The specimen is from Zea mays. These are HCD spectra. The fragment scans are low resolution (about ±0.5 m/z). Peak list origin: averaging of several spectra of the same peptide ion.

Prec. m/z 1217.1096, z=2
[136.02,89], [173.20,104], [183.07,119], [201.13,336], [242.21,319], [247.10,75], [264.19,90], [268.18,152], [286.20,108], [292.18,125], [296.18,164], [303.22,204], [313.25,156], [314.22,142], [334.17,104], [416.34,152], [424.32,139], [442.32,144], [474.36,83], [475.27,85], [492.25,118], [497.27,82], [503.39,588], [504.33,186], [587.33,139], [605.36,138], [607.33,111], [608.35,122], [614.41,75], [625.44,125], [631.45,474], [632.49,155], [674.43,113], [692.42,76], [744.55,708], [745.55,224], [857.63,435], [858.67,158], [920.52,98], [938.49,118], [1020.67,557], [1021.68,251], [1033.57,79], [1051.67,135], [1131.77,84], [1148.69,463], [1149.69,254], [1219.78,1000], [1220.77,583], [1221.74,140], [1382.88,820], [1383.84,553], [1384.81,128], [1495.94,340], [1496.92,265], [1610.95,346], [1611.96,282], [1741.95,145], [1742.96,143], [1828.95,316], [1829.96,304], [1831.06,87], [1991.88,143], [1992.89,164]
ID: EAIQYSMDLYAQYILQSLRQ (99%)
Modified residues: none | Chemical formula: C109H169N27O34S | Theoretical neutral mass: 2432.2046 Da | Intensity explained: 83% | Order not fixed by the main ion series: E1-A2, R19-Q20
Interpreted peaks: 303.22 is y2 | 416.34 is y3 | 503.39 is y4 | 631.45 is y5 | 744.55 is y6 | 857.63 is y7 | 1020.67 is y8 | 1148.69 is y9 | 1219.78 is y10 | 1382.88 is y11 | 1495.94 is y12 | 1610.95 is y13 | 1741.95 is y14 | 1828.95 is y15 | 201.13 is b2 | 314.22 is b3 | 442.32 is b4 | 605.36 is b5 | 692.42 is b6 | 938.49 is b8 | 1051.67 is b9 | 614.41 is y5-NH3 | 1131.77 is y9-NH3 | 183.07 is b2-H2O | 296.18 is b3-H2O | 424.32 is b4-H2O | 587.33 is b5-H2O | 674.43 is b6-H2O | 920.52 is b8-H2O | 1033.57 is b9-H2O | 173.20 is a2 | 286.20 is a3 or y2-NH3 | 504.33 is y4 isotope | 632.49 is y5 isotope | 745.55 is y6 isotope | 858.67 is y7 isotope | 1021.68 is y8 isotope | 1149.69 is y9 isotope | 1220.77 is y10 isotope | 1383.84 is y11 isotope | 1496.92 is y12 isotope | 1611.96 is y13 isotope | 1742.96 is y14 isotope | 1829.96 is y15 isotope